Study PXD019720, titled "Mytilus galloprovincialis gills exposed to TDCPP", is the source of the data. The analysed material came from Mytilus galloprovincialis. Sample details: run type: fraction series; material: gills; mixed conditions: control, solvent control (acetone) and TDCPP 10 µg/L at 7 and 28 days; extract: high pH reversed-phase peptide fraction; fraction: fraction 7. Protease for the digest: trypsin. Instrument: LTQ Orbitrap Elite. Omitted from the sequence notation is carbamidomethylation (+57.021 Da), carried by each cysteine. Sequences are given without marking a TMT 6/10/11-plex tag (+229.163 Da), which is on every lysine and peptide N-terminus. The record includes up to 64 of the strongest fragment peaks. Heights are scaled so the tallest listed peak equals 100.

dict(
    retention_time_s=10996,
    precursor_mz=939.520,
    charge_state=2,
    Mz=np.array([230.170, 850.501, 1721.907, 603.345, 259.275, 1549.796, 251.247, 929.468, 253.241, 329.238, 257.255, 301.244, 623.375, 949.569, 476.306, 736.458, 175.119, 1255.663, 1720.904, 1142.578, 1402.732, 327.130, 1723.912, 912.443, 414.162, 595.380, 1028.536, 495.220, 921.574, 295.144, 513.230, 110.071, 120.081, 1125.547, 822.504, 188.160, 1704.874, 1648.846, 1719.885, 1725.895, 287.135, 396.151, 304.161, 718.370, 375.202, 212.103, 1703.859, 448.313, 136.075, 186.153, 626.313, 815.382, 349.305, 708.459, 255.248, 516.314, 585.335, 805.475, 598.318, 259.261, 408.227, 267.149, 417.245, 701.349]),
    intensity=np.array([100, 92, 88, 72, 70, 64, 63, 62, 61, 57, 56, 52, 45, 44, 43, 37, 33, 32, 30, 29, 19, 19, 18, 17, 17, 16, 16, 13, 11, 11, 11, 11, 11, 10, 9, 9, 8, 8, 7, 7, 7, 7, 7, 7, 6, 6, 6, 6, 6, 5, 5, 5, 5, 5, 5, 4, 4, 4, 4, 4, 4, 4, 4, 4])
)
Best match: VFFLNVPNDSVIER - 99%
Modifications: only the fixed ones | Elemental formula: C84[13C]4H137N20[15N]O24 | Monoisotopic mass: 1877.0250 Da | Explained intensity: 67% | Source protein: Adenylate kinase (MGAL_10B092028, A0A8B6H7L7) | Protein positions: 375-388 | Precursor neutral mass: 1877.025 Da | Residues whose order the peaks leave open: P7-N8
Matched peaks: 175.119 -> y(1), 304.161 -> y(2), 417.245 -> y(3), 516.314 -> y(4), 603.345 -> y(5), 718.370 -> y(6), 929.468 -> y(8), 1028.536 -> y(9), 1142.578 -> y(10), 1255.663 -> y(11), 1402.732 -> y(12), 1549.796 -> y(13), 329.238 -> b(1), 476.306 -> b(2), 623.375 -> b(3), 736.458 -> b(4), 850.501 -> b(5), 949.569 -> b(6), 287.135 -> y(2)-NH3, 585.335 -> y(5)-H2O, 701.349 -> y(6)-NH3, 815.382 -> y(7)-NH3, 912.443 -> y(8)-NH3, 1125.547 -> y(10)-NH3, 301.244 -> a(1), 448.313 -> a(2), 595.380 -> a(3), 708.459 -> a(4), 822.504 -> a(5), 921.574 -> a(6), 212.103 -> internal PN, 267.149 -> internal FF-CO, 295.144 -> internal FF, 327.130 -> internal PND, 375.202 -> internal FLN, 408.227 -> internal FFL, 414.162 -> internal PNDS, 513.230 -> internal PNDSV, 626.313 -> internal PNDSVI, 120.081 -> Imm-F, 230.170 -> intact tag